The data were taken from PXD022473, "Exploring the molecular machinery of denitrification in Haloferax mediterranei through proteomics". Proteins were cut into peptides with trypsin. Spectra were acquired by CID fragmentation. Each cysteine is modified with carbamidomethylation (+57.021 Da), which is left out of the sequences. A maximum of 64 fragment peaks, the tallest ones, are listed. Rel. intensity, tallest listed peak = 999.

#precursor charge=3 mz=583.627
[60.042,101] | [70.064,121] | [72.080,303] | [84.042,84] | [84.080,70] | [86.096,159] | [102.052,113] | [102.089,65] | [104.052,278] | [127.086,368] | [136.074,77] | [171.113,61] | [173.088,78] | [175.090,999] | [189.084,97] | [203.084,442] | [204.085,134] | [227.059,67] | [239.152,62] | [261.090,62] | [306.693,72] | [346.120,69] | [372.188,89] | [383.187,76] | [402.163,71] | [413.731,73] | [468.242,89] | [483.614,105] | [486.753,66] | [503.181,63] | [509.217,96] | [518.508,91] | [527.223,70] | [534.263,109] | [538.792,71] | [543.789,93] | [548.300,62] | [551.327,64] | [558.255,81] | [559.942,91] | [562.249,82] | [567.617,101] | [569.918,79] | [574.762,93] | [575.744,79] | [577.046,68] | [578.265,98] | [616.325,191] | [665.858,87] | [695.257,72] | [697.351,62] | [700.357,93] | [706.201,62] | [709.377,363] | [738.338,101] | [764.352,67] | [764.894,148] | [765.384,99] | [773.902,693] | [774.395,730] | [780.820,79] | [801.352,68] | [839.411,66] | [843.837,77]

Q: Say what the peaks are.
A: 70.06 immonium P, 72.08 immonium V, 86.10 immonium L/I, 104.05 immonium M, 175.09 a2, 203.08 b2, 261.09 internal ME, 534.26 y4, 543.79 b10²⁺, 616.33 y10²⁺, 665.86 y11²⁺, 709.38 y12²⁺, 764.35 y6, 764.89 y13-H2O²⁺, 765.38 y13-NH3²⁺, 773.90 y13²⁺, 839.41 y14²⁺

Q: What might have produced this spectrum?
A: AMESVRPTITEDLMR
Certainty: confident, 99%